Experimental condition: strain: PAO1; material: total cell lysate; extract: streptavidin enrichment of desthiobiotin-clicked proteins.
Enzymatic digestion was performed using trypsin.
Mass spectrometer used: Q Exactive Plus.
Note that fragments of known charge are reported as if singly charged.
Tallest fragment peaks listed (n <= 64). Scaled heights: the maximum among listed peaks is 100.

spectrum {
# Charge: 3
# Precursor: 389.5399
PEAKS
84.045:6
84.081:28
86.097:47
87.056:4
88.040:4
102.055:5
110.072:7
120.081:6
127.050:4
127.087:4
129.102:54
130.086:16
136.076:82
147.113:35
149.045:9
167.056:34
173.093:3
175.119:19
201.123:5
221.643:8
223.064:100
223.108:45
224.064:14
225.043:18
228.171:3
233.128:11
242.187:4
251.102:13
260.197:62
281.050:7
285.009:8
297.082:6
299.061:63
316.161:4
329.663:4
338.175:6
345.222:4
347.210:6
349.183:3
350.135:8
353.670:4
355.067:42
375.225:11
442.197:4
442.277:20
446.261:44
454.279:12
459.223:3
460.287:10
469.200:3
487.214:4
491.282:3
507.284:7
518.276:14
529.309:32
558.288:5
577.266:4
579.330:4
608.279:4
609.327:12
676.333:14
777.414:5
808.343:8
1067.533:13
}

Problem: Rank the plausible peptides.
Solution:
* VKENSYADIK | 99%

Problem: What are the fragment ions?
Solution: {"y1 +K": 147.113, "y2 +I": 260.197, "y3 +D": 375.225, "y4 +A": 446.261, "y5 +Y": 609.327, "y9": 1067.533, "b2 +VK": 228.171, "b5 +ENS": 558.288, "y1-H2O": 129.102, "y1-NH3": 130.086, "y2-H2O": 242.187, "internal YAD": 350.135, "internal KENS": 459.223, "Imm-E-H2O": 84.045, "Imm-K-NH3": 84.081, "Imm-L/I": 86.097, "Imm-N": 87.056, "Imm-D": 88.040, "Imm-E": 102.055, "Imm-Y": 136.076}

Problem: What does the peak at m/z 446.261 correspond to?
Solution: The peak at m/z 446.261 is y4: the last 4 residues (ADIK), charge 1+.

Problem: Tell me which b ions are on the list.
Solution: b2 and b5.

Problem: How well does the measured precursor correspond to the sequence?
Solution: Against the calculated m/z of 389.5399, the error is 0.0 ppm.